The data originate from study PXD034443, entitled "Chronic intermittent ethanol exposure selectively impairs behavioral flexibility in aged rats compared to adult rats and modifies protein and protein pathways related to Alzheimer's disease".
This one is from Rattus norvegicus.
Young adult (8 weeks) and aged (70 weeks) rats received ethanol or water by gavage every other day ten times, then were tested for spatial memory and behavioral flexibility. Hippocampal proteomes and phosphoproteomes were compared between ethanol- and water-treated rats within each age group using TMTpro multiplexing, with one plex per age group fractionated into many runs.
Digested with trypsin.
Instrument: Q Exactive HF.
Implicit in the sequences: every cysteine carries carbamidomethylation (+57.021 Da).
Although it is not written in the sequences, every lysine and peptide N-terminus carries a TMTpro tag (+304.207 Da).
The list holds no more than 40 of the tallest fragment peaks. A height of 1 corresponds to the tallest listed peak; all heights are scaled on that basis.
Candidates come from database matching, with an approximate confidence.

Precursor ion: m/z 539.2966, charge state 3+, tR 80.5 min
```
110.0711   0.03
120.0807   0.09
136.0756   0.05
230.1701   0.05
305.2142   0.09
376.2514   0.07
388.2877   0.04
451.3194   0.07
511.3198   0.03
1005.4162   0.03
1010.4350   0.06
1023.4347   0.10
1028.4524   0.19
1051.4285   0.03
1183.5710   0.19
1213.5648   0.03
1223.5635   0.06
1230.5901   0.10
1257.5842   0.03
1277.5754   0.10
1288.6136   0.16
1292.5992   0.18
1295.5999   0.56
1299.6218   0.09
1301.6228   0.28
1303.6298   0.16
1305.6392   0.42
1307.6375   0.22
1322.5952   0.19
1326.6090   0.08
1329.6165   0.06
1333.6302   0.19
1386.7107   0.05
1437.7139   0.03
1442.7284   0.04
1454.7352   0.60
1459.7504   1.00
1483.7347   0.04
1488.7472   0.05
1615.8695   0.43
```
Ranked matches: not identified
Measured neutral mass: 1614.868 Da